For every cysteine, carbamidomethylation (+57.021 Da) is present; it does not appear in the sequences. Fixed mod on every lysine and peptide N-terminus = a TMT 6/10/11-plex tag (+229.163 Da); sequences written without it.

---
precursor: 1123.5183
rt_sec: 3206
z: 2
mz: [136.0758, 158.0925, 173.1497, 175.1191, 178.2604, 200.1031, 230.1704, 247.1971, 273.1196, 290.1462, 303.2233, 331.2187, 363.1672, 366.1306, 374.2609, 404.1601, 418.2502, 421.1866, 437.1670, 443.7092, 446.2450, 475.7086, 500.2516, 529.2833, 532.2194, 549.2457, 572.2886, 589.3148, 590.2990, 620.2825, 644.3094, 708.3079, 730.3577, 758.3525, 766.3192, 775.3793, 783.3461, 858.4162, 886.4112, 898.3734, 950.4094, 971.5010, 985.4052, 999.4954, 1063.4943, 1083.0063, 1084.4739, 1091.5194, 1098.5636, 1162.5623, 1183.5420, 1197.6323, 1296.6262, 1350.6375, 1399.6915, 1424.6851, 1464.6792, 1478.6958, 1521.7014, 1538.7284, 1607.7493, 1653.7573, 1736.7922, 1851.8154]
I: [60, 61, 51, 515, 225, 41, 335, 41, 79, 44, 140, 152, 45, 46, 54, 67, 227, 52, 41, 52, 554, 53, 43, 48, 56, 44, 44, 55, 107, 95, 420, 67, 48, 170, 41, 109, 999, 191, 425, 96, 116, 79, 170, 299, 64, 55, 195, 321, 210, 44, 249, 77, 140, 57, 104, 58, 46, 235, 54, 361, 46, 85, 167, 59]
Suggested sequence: TDM[+15.9949]DNQIVVSDYAQMDR
Assignment confidence: secure, 99%
Chemical formula: C89[13C]4H149N24[15N]O35S2 | Calculated mass: 2245.0194 Da | Mass error: +1.2 ppm | Cleavages seen: 16 of 16 | Protein: T-complex protein 1 subunit delta (Cct4, A0A8C2MDL6) | Position in protein: 258-274 | Protein's organism: Cricetulus griseus | Residues whose order the peaks leave open: none
Peak labels: 136.0758: imm(Y) | 158.0925: y(1)-NH3 | 175.1191: y(1) | 200.1031: int. AQ | 230.1704: intact tag | 273.1196: y(2)-NH3 | 290.1462: y(2) | 303.2233: a(1) | 331.2187: b(1) | 363.1672: int. YAQ | 366.1306: int. SDY | 404.1601: y(3)-NH3 | 418.2502: a(2) | 421.1866: y(3) | 437.1670: int. SDYA | 446.2450: b(2) | 529.2833: b(3)-CH4SO | 532.2194: y(4)-NH3 | 549.2457: y(4) | 620.2825: y(5) | 644.3094: b(4)-CH4SO | 708.3079: b(4) | 758.3525: b(5)-CH4SO | 766.3192: y(6)-NH3 | 783.3461: y(6) | 886.4112: b(6)-CH4SO | 898.3734: y(7) | 950.4094: b(6) | 985.4052: y(8) | 999.4954: b(7)-CH4SO | 1063.4943: b(7) | 1084.4739: y(9) | 1091.5194: precursor-CH4SO(2+) | 1098.5636: b(8)-CH4SO | 1162.5623: b(8) | 1183.5420: y(10) | 1197.6323: b(9)-CH4SO | 1296.6262: y(11) | 1399.6915: b(11)-CH4SO | 1424.6851: y(12) | 1521.7014: y(13)-NH3 | 1538.7284: y(13) | 1653.7573: y(14) | 1736.7922: y(15)-CH4SO | 1851.8154: y(16)-CH4SO

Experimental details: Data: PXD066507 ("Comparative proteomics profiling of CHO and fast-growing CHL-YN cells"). The sample was prepared from Cricetulus griseus. The sample: tmt channels: CHO-K1-IgG cells, CHL-YN-IgG cells, lung tissue (triplicates); fraction: 24. Digested with trypsin. MS/MS on Orbitrap Fusion Lumos, fragmentation by HCD.